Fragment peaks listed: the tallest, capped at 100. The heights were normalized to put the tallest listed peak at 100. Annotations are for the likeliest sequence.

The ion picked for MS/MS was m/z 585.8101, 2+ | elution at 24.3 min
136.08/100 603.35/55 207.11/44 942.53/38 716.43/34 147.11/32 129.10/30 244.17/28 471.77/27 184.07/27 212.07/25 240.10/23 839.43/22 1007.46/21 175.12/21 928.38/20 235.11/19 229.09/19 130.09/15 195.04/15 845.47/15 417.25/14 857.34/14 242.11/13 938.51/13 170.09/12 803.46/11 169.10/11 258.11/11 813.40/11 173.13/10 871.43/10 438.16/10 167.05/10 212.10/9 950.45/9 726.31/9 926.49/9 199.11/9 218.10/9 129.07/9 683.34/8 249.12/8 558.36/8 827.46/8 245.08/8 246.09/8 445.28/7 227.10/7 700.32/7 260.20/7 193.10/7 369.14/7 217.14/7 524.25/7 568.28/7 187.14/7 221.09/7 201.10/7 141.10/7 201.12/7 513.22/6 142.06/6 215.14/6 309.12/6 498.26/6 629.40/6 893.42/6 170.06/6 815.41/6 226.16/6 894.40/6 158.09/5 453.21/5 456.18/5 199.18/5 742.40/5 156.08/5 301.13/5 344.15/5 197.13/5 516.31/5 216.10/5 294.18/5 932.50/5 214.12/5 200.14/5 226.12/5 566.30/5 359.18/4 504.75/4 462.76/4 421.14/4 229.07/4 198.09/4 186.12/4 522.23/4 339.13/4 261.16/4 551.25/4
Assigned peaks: 129.10 = y1-H2O, 130.09 = y1-NH3, 147.11 = y1, 201.10 = a2, 212.07 = b2-NH3, 229.09 = b2, 260.20 = y2, 309.12 = b3-NH3, 438.16 = b4-NH3, 445.28 = y4, 462.76 = y9-H2O 2+, 471.77 = y9 2+, 498.26 = int PESAL, 558.36 = y5, 629.40 = y6, 716.43 = y7, 827.46 = y8-H2O, 845.47 = y8, 894.40 = b9-NH3, 942.53 = y9
Potential peptides:
* NNPESALNAIK | high
Theoretical neutral mass: 1169.6041 Da | Precursor mass error: +1.4 ppm | Matched intensity: 26% | Cleavages seen: 8 of 10 | Neutral mass: 1169.606 Da | Cleavage: one end was not made by the enzyme

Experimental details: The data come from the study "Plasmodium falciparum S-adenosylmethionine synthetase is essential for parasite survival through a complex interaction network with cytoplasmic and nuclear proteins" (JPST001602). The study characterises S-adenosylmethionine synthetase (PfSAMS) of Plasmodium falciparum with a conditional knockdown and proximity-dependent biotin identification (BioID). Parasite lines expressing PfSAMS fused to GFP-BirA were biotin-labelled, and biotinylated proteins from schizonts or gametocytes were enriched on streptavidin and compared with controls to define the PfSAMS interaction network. The peptides come from proteins digested with trypsin. These are HCD spectra.